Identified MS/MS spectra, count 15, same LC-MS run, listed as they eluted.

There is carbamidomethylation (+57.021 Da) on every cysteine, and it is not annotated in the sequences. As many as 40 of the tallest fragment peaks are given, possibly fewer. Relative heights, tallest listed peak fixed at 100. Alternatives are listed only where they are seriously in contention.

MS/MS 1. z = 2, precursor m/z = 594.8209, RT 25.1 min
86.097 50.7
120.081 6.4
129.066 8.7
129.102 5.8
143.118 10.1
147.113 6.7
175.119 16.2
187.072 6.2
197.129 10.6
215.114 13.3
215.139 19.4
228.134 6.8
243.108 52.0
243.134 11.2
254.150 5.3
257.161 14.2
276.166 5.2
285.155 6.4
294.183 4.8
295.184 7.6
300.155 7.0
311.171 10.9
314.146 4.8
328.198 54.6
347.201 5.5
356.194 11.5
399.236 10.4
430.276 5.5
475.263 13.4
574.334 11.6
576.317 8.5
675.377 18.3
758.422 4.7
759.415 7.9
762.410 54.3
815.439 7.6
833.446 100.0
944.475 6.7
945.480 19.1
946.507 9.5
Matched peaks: 175.12 (y1), 276.17 (y2), 347.20 (y3), 475.26 (y4), 574.33 (y5), 675.38 (y6), 762.41 (y7), 833.45 (y8), 129.07 (b2), 243.11 (b4), 356.19 (b5), 815.44 (y8-H2O), 215.11 (a4), 328.20 (a5), 228.13 (int VQ), 285.16 (int GGGI), 86.10 (immonium L/I)
Suggested sequence: AGGGIASTVQATR (99%)
PTMs: none | Error: +1.2 ppm | Cleavages seen: 10 of 12 | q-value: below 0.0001 | Organism: Myxococcus xanthus | Stretches of unproven order: A1-G2

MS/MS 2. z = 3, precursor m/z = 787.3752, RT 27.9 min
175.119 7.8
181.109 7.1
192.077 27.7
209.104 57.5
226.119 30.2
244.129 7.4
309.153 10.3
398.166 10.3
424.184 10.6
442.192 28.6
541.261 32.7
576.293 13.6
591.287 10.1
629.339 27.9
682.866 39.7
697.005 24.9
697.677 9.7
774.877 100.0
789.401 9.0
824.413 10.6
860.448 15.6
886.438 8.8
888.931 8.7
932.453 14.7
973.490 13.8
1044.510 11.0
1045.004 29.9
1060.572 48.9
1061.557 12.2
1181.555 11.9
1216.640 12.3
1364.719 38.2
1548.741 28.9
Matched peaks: 175.12 (y1), 629.34 (y7), 886.44 (y10), 1044.51 (y12), 1181.56 (y13), 591.29 (y13²⁺), 1548.74 (y18), 774.88 (y18²⁺), 824.41 (y19²⁺), 888.93 (y20²⁺), 932.45 (y21²⁺), 1045.00 (y24²⁺), 697.01 (y24³⁺), 244.13 (a3), 226.12 (int PGA), 442.19 (int PGASE), 541.26 (int PGASEV)
Suggested sequence: AAEPGASEVPAAGAHASGAEGPAASAR (90%)
PTMs: none | Error: -4.9 ppm | Cleavages seen: 10 of 26 | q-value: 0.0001 | Organism: Myxococcus xanthus | Stretches of unproven order: A1-E3, P4-A6, P10-A14, A16-S17, G18-E20, G21-A26

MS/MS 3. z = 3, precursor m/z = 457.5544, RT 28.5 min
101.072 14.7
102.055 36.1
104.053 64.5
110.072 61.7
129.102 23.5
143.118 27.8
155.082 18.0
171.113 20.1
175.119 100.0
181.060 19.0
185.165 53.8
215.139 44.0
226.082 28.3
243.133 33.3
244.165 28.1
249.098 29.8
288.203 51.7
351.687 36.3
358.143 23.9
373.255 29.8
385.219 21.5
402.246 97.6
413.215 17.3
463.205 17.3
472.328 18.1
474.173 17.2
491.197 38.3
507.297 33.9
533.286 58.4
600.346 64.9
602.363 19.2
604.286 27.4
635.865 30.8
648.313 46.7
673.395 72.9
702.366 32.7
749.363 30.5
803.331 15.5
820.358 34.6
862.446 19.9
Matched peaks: 175.12 (y1), 288.20 (y2), 402.25 (y3), 533.29 (y4), 648.31 (y5), 749.36 (y6), 862.45 (y7), 385.22 (y3-NH3), 226.08 (b2-H2O), 491.20 (b4-H2O), 604.29 (b5-H2O), 820.36 (b7-H2O), 102.06 (a1), 215.14 (int LT), 101.07 (immonium Q), 104.05 (immonium M), 110.07 (immonium H)
Suggested sequence: ENQHLTDMNLR (99%)
PTMs: none | Error: +0.4 ppm | Cleavages seen: 7 of 10 | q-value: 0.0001 | Organism: Myxococcus xanthus | Stretches of unproven order: E1-H4

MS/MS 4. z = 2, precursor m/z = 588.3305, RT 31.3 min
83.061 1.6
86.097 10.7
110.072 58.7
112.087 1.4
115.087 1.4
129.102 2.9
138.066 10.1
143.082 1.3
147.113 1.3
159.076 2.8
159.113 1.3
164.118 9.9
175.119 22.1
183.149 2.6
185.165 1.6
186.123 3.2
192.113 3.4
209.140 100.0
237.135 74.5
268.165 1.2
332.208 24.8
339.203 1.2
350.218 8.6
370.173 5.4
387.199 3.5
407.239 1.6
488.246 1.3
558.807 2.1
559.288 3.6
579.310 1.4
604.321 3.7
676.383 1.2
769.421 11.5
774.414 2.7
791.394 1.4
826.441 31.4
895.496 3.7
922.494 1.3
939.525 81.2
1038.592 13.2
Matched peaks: 175.12 (y1), 387.20 (y3), 488.25 (y4), 559.29 (y5), 769.42 (y7), 826.44 (y8), 939.53 (y9), 1038.59 (y10), 237.14 (b2), 350.22 (b3), 407.24 (b4), 370.17 (y3-NH3), 922.49 (y9-NH3), 332.21 (b3-H2O), 209.14 (a2), 268.17 (int IGP), 339.20 (int GPIA), 86.10 (immonium L/I), 110.07 (immonium H), 112.09 (immonium R-NH3)
Suggested sequence: HVIGPIATPDR (99%)
PTMs: none | Error: +0.5 ppm | Cleavages seen: 8 of 10 | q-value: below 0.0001 | Organism: Myxococcus xanthus | Stretches of unproven order: P5-I6, P9-D10

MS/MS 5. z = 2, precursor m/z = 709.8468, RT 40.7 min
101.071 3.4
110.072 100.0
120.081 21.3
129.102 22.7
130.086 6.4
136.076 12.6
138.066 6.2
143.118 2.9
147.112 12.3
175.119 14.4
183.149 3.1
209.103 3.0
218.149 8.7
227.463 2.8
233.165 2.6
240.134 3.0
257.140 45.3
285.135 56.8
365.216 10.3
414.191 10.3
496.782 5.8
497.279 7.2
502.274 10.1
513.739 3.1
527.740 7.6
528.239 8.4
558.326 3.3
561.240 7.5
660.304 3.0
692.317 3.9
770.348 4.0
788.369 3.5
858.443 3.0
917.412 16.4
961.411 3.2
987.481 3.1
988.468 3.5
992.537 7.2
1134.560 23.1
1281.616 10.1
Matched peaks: 147.11 (y1), 218.15 (y2), 365.22 (y3), 502.27 (y4), 858.44 (y7), 987.48 (y8), 1134.56 (y9), 1281.62 (y10), 285.14 (b2), 561.24 (b4), 660.30 (b5), 788.37 (b6), 917.41 (b7), 527.74 (b8²⁺), 129.10 (y1-H2O), 130.09 (y1-NH3), 414.19 (b3-H2O), 770.35 (b6-H2O), 257.14 (a2), 101.07 (immonium Q), 110.07 (immonium H), 120.08 (immonium F), 528.24 (b8²⁺ 13C)
Suggested sequence: HFFEVQEHFAK (99%)
PTMs: none | Error: +0.8 ppm | Cleavages seen: 10 of 10 | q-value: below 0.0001 | Organism: Myxococcus xanthus | Stretches of unproven order: none

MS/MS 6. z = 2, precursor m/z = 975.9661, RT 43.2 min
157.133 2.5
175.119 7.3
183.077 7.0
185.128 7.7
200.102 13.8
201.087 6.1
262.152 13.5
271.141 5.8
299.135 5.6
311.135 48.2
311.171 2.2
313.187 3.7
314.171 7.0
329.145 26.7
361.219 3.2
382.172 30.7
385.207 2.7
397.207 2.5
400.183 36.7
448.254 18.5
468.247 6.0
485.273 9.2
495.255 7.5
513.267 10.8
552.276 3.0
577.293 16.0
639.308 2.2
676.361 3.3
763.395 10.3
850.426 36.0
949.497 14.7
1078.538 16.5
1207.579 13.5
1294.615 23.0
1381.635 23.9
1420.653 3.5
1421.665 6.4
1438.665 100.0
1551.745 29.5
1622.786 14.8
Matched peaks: 175.12 (y1), 262.15 (y2), 361.22 (y3), 448.25 (y4), 577.29 (y5), 676.36 (y6), 763.40 (y7), 850.43 (y8), 949.50 (y9), 1078.54 (y10), 1207.58 (y11), 1294.62 (y12), 1381.64 (y13), 1438.67 (y14), 1551.75 (y15), 1622.79 (y16), 201.09 (b2), 329.15 (b3), 400.18 (b4), 513.27 (b5), 1420.65 (y14-H2O), 183.08 (b2-H2O), 311.14 (b3-H2O), 382.17 (b4-H2O), 495.26 (b5-H2O), 552.28 (b6-H2O), 639.31 (b7-H2O), 485.27 (a5), 157.13 (int AL-CO), 185.13 (int AL), 200.10 (int AQ), 271.14 (int AQA), 313.19 (int QAL)
Suggested sequence: EAQALGSSEEVSSVESVSR (99%)
PTMs: none | Error: -0.1 ppm | Cleavages seen: 17 of 18 | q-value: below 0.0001 | Organism: Myxococcus xanthus | Stretches of unproven order: E1-A2

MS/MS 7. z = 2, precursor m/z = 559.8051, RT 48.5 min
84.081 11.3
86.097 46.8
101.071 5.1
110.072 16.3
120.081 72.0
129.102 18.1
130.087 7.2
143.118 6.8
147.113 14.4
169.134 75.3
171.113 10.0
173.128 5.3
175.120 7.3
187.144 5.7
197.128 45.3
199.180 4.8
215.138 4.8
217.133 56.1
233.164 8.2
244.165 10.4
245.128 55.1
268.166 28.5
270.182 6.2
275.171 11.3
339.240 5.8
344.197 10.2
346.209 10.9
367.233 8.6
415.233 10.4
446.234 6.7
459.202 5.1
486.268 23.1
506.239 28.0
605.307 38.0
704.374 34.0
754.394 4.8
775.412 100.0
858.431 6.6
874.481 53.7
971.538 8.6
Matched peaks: 147.11 (y1), 275.17 (y3), 346.21 (y4), 506.24 (y5), 605.31 (y6), 704.37 (y7), 775.41 (y8), 874.48 (y9), 971.54 (y10), 486.27 (y10²⁺), 245.13 (b2), 344.20 (b3), 415.23 (b4), 129.10 (y1-H2O), 130.09 (y1-NH3), 217.13 (a2), 143.12 (int VA-CO), 169.13 (int PV-CO), 171.11 (int VA), 197.13 (int PV), 268.17 (int PVA), 270.18 (int VAV), 367.23 (int PVAV), 84.08 (immonium K-NH3), 120.08 (immonium F)
Suggested sequence: FPVAVVCAGAK (99%)
PTMs: only the fixed ones | Error: +0.2 ppm | Cleavages seen: 9 of 10 | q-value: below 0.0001 | Organism: Myxococcus xanthus | Stretches of unproven order: G9-A10

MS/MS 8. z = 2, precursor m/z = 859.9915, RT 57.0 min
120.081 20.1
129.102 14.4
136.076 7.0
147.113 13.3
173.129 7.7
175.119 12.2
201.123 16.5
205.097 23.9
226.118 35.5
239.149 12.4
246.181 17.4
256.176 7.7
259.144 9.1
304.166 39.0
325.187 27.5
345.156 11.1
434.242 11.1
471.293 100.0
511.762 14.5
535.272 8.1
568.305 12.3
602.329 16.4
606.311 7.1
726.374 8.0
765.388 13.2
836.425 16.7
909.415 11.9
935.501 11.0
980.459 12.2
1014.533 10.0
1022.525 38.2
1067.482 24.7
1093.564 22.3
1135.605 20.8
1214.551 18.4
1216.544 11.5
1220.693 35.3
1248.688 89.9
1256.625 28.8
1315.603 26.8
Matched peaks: 147.11 (y1), 246.18 (y2), 471.29 (y4), 256.18 (b2), 726.37 (b8), 1022.53 (b12), 511.76 (b12²⁺), 1135.61 (b13), 568.31 (b13²⁺), 1248.69 (b14), 129.10 (y1-H2O), 239.15 (b2-NH3), 1220.69 (a14), 226.12 (int PAG), 325.19 (int PQV)
Suggested sequence: VRPAGGGMPAGALLPQVK (90%)
PTMs: none | Error: +1.3 ppm | Cleavages seen: 7 of 17 | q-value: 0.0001 | Organism: Myxococcus xanthus | Stretches of unproven order: V1-R2, P3-M8, P9-A12, P15-Q16
Another precursor seems to contribute: FGVVTFSASSEATDTAK (2+, m/z 859.42): 205.10 (b2), 304.17 (b3), 535.27 (y5), 606.31 (y6), 909.42 (y9), 980.46 (y10), 1067.48 (y11), 1214.55 (y12), 1315.60 (y13)

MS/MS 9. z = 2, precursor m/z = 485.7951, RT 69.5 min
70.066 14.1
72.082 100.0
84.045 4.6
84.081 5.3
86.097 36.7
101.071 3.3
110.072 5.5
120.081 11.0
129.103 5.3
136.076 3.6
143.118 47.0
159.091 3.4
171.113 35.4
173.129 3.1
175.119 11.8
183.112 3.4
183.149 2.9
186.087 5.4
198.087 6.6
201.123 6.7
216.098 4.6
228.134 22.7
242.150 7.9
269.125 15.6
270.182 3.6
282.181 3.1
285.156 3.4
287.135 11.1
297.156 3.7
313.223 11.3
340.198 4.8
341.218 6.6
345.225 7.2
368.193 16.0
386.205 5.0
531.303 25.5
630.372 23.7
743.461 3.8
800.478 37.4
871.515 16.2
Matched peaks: 175.12 (y1), 345.23 (y3), 531.30 (y4), 630.37 (y5), 743.46 (y6), 800.48 (y7), 871.52 (y8), 171.11 (b2), 228.13 (b3), 341.22 (b4), 143.12 (a2), 313.22 (a4), 242.15 (int AGL), 270.18 (int GLV), 72.08 (immonium V), 86.10 (immonium L/I), 159.09 (immonium W)
Suggested sequence: VAGLVWGLR (99%)
PTMs: none | Error: -0.3 ppm | Cleavages seen: 7 of 8 | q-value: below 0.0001 | Organism: Myxococcus xanthus | Stretches of unproven order: G7-L8

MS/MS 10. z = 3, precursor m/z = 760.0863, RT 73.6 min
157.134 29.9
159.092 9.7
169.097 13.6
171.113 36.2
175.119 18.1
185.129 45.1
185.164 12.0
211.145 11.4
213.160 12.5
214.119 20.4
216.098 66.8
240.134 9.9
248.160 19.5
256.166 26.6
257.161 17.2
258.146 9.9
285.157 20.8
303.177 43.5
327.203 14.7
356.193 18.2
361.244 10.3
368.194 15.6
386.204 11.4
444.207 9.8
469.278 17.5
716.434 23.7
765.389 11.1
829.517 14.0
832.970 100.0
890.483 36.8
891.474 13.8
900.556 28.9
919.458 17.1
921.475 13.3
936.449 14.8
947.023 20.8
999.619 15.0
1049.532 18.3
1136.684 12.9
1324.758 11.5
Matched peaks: 248.16 (y2), 361.24 (y3), 716.43 (y8), 829.52 (y9), 900.56 (y10), 999.62 (y11), 1136.68 (y12), 1324.76 (y14), 832.97 (y18²⁺), 890.48 (y19²⁺), 947.02 (y20²⁺), 171.11 (b2), 258.15 (b3), 386.20 (b4), 240.13 (b3-H2O), 368.19 (b4-H2O), 157.13 (int AL-CO), 185.13 (int AL), 216.10 (int SQ), 285.16 (int LGGG), 444.21 (int SQLD)
Suggested sequence: GLSQLDPTAASTHVALGGGLALTK (99%)
PTMs: none | Error: +1.8 ppm | Cleavages seen: 13 of 23 | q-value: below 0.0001 | Organism: Myxococcus xanthus | Stretches of unproven order: G1-L2, P7-A10, S11-T12, G17-A21, T23-K24

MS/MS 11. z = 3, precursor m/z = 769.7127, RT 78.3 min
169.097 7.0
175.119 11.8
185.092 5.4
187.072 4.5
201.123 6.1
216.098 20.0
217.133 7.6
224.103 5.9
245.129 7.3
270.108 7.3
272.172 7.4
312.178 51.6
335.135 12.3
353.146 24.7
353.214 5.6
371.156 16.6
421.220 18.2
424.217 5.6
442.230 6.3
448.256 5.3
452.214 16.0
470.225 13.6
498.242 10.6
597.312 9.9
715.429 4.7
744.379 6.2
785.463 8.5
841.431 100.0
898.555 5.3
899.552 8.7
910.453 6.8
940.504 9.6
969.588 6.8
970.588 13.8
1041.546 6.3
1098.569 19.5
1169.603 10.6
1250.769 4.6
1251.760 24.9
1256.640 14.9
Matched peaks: 175.12 (y1), 312.18 (y2), 498.24 (y4), 597.31 (y5), 744.38 (y6), 841.43 (y7), 421.22 (y7²⁺), 940.50 (y8), 1041.55 (y9), 1098.57 (y10), 1169.60 (y11), 1256.64 (y12), 910.45 (y17²⁺), 187.07 (b2), 270.11 (b3-H2O), 371.16 (b4-H2O), 470.23 (b5-H2O), 201.12 (int TV), 216.10 (int SAG), 217.13 (int PF-CO), 245.13 (int PF)
Suggested sequence: EGTTVFSSELSAGTVPFVADHR (99%)
PTMs: none | Error: -0.7 ppm | Cleavages seen: 13 of 21 | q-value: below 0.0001 | Organism: Myxococcus xanthus | Stretches of unproven order: E1-G2, T3-V5, F6-L10, A19-D20

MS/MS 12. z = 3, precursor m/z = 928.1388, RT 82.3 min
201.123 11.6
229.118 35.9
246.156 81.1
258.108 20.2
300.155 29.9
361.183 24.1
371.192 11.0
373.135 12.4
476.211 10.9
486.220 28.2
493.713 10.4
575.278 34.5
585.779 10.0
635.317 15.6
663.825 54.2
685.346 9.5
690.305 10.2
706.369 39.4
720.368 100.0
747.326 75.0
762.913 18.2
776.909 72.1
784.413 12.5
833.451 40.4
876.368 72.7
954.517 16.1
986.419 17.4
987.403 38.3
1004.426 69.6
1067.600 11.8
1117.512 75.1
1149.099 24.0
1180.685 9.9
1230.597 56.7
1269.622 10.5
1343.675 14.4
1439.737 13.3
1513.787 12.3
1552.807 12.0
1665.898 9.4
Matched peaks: 246.16 (y2), 361.18 (y3), 476.21 (y4), 575.28 (y5), 690.31 (y6), 747.33 (y7), 876.37 (y8), 1004.43 (y9), 1117.51 (y10), 1230.60 (y11), 1343.68 (y12), 1513.79 (y14), 1149.10 (y21²⁺), 229.12 (b2), 300.16 (b3), 371.19 (b4), 486.22 (b5), 585.78 (b11²⁺), 1269.62 (b12), 635.32 (b12²⁺), 663.83 (b13²⁺), 1439.74 (b14), 720.37 (b14²⁺), 1552.81 (b15), 776.91 (b15²⁺), 1665.90 (b16), 833.45 (b16²⁺), 986.42 (y9-H2O), 987.40 (y9-NH3), 493.71 (y9-H2O²⁺), 201.12 (a2), 258.11 (int QE), 373.14 (int DAAD), 685.35 (int PELHHA)
Suggested sequence: LDAADPELHHAVGLILLQEGDVDDAR (99%)
PTMs: none | Error: +0.4 ppm | Cleavages seen: 18 of 25 | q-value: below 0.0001 | Organism: Myxococcus xanthus | Stretches of unproven order: L1-D2, P6-A11, A25-R26

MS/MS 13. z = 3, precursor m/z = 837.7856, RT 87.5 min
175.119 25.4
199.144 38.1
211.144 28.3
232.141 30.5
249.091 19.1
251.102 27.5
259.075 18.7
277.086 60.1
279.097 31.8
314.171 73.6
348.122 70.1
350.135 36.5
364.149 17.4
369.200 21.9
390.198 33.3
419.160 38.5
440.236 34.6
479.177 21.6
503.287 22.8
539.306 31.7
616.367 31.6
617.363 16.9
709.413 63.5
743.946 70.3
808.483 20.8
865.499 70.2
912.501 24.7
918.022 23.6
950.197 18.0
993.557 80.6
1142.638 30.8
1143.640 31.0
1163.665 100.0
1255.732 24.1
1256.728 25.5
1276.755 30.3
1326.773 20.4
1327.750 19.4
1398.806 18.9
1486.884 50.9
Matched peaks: 175.12 (y1), 232.14 (y2), 369.20 (y3), 440.24 (y4), 539.31 (y5), 709.41 (y7), 808.48 (y8), 865.50 (y9), 993.56 (y10), 1163.67 (y12), 1276.76 (y13), 1486.88 (y15), 743.95 (y15²⁺), 918.02 (y19²⁺), 199.14 (b2), 314.17 (b3), 211.14 (int PL), 251.10 (int DY-CO), 279.10 (int DY), 350.14 (int DYA), 364.15 (int YAE), 479.18 (int DYAE)
Suggested sequence: VVDYAEYGGAPLLGIQGVGIVAHGR (99%)
PTMs: none | Error: +2.7 ppm | Cleavages seen: 15 of 24 | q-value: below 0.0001 | Organism: Myxococcus xanthus | Stretches of unproven order: Y4-E6, Y7-A10, P11-L12, G14-I15, G19-I20

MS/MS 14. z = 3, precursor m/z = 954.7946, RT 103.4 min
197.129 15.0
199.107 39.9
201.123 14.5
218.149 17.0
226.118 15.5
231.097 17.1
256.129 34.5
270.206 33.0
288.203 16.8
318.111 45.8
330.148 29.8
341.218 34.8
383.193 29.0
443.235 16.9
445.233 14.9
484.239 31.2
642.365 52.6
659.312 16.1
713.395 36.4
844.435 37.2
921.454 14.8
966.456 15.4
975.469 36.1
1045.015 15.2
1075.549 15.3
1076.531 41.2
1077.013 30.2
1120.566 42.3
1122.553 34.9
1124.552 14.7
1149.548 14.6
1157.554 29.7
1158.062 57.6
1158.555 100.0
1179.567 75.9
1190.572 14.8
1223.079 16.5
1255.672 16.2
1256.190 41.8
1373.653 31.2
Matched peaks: 642.37 (y6), 713.40 (y7), 844.44 (y8), 975.47 (y9), 1122.55 (y10), 1179.57 (y11), 1373.65 (y13), 1076.53 (y20²⁺), 199.11 (b2), 256.13 (b3), 484.24 (b5), 1124.55 (y21-NH3²⁺), 341.22 (int NLL), 383.19 (int PGLD)
Suggested sequence: TPGLDNLLQM(ox)SGFVGHGFMMAPAVAER (90%)
PTMs: oxidation on M10 | Error: -1.5 ppm | Cleavages seen: 11 of 26 | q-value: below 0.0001 | Organism: Myxococcus xanthus | Stretches of unproven order: T1-P2, L4-D5, N6-L7, L8-V14, G15-H16, P22-R27

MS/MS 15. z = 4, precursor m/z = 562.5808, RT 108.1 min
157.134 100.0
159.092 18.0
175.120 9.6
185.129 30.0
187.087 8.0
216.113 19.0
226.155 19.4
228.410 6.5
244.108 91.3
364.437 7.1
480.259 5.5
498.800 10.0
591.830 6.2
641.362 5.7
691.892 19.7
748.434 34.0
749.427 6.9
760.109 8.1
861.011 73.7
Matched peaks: 175.12 (y1), 498.80 (y9²⁺), 591.83 (y11²⁺), 641.36 (y12²⁺), 691.89 (y13²⁺), 748.43 (y14²⁺), 861.01 (y16²⁺), 185.13 (b2), 157.13 (a2), 216.11 (int GW-CO), 226.16 (int PK), 244.11 (int GW), 159.09 (immonium W)
Suggested sequence: ALGWVPKLTVADALRDVLGPR (90%)
PTMs: none | Error: +1.9 ppm | Cleavages seen: 8 of 20 | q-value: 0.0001 | Organism: Myxococcus xanthus | Stretches of unproven order: A1-L2, G3-V5, P6-K7, A11-D12, A13-P20

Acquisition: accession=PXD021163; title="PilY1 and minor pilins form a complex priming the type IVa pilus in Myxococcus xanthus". Material from Myxococcus xanthus DK 1622 was analysed. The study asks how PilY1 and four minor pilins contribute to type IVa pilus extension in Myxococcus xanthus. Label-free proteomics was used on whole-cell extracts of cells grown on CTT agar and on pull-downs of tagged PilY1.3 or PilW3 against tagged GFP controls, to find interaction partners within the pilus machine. Cells lysed in 2% SLS at 95 °C, reduced (TCEP), alkylated (iodoacetamide), acetone precipitated, trypsin digested, C18 desalted; nanoLC C18 120 min gradient on Q Exactive Plus, data-dependent MS/MS, label-free quantification (iBAQ). Experimental condition: strain: DK1622 derivative. Enzymatic digestion was performed using trypsin.